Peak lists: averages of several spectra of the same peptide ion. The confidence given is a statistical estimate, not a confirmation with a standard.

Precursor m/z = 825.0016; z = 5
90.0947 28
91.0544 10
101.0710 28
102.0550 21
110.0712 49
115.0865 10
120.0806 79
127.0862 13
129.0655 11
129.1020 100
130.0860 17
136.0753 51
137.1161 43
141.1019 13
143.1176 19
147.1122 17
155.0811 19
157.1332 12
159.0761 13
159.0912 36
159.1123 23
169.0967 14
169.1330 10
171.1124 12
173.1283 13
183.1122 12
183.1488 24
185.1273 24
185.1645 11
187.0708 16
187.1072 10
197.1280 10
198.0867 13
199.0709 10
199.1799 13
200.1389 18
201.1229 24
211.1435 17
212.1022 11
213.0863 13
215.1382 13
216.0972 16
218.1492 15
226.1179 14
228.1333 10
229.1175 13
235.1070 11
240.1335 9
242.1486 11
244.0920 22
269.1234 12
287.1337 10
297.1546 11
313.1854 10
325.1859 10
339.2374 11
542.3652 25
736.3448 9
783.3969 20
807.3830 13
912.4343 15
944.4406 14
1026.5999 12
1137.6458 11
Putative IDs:
1) ANGANTVIGPLNWDEKGDLKGFDFGVFQWHADGSSTAAK, probability 0.60
2) none of these, probability 0.40
Fragment assignments:
- 101.0710: Q immonium
- 102.0550: E immonium
- 110.0712: H immonium
- 120.0806: F immonium
- 129.1020: y1-H2O
- 130.0860: y1-NH3
- 147.1122: y1
- 159.0912: W immonium
- 187.1072: y4-NH3 2+
- 200.1389: y2-H2O
- 201.1229: y2-NH3
- 218.1492: y2
- 244.0920: int ADG
- 269.1234: int ANT-H2O
- 287.1337: int ANT
- 325.1859: int PLN
- 736.3448: y8
- 807.3830: y9
- 944.4406: y10

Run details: The sample was sourced from Escherichia coli. Fragmentation was carried out by HCD.